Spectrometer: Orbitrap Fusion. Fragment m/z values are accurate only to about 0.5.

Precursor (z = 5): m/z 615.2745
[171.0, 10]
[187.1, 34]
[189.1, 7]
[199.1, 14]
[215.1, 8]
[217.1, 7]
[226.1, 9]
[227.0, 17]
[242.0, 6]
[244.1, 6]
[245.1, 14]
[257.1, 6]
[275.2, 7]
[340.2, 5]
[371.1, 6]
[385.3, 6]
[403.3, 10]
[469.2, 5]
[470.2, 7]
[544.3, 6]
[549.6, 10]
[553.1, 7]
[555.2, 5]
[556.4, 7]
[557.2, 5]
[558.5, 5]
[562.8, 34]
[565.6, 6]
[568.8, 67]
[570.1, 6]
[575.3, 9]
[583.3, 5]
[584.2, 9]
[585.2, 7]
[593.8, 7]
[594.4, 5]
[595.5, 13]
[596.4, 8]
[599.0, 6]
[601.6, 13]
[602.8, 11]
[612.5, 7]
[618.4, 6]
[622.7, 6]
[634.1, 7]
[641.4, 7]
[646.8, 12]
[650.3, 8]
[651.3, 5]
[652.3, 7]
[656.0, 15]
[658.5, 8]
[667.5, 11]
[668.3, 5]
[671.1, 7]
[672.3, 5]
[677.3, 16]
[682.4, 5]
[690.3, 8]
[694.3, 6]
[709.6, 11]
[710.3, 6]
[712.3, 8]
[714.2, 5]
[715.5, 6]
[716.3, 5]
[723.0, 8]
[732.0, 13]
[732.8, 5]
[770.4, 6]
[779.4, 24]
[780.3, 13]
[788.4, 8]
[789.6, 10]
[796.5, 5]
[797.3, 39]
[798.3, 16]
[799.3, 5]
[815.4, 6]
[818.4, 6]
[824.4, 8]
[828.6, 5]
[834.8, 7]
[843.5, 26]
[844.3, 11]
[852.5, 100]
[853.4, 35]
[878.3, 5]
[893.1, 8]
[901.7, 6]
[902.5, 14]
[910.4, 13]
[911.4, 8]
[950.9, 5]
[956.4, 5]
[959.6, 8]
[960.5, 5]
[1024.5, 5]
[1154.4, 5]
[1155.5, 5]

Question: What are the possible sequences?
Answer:
#1 ESEDKPEIEDVGS[+79.9663]DEEEEKKDGDKKK, very high

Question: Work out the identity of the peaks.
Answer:
* 189.1 = a2
* 199.1 = b2-H2O
* 217.1 = b2
* 275.2 = y2
* 403.3 = y3
* 568.8 = y15-H3PO4^3
* 575.3 = y5
* 667.5 = y11^2
* 690.3 = y6
* 732.0 = y12^2
* 789.6 = y13^2
* 815.4 = b7
* 818.4 = y7
* 852.5 = b22^3 or y15-H3PO4^2
* 910.4 = b8-H2O
* 959.6 = y17-H3PO4^2

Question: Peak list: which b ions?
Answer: b2 and b7.